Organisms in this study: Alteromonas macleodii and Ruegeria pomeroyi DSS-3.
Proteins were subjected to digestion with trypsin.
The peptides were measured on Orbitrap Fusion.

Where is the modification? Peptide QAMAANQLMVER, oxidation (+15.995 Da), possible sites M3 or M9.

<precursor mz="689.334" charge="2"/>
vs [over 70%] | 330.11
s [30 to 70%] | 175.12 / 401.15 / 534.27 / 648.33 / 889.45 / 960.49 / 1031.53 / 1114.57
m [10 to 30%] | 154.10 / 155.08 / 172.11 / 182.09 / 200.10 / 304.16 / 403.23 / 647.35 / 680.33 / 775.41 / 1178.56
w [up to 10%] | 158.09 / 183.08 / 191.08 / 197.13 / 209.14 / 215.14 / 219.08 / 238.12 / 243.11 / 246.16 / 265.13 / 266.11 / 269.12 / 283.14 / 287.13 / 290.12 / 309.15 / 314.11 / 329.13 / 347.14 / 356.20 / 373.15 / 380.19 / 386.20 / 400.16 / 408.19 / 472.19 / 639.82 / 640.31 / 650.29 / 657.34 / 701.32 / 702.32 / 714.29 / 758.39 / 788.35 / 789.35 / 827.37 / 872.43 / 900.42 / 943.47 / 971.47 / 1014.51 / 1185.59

Compatible with y7 at 889.45, y8 at 960.49 and y9 at 1031.53: M3. Not compatible: M9. The site turns out to be M3: QAM[Oxidation]AANQLMVER.

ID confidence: 0.99
Annotation: {"158.09": "y1-NH3", "172.11": "a2", "175.12": "y1", "182.09": "b2-H2O", "183.08": "b2-NH3", "191.08": "internal-AM[Oxidation]-CO", "200.10": "b2", "219.08": "internal-AM[Oxidation]", "243.11": "internal-NQ", "283.14": "b3-CH4SO", "287.13": "y2-NH3", "290.12": "internal-AM[Oxidation]A", "304.16": "y2", "329.13": "b3-H2O", "330.11": "b3-NH3", "347.14": "b3", "386.20": "y3-NH3", "400.16": "b4-H2O", "401.15": "b4-NH3", "403.23": "y3", "472.19": "b5-NH3", "534.27": "y4", "647.35": "y5", "657.34": "prec-CH4SO^2", "680.33": "prec-H2O^2", "714.29": "b7-NH3", "758.39": "y6-NH3", "775.41": "y6", "827.37": "b8-NH3", "872.43": "y7-NH3", "889.45": "y7", "943.47": "y8-NH3", "960.49": "y8", "1014.51": "y9-NH3", "1031.53": "y9", "1114.57": "y10-CH4SO", "1178.56": "y10"}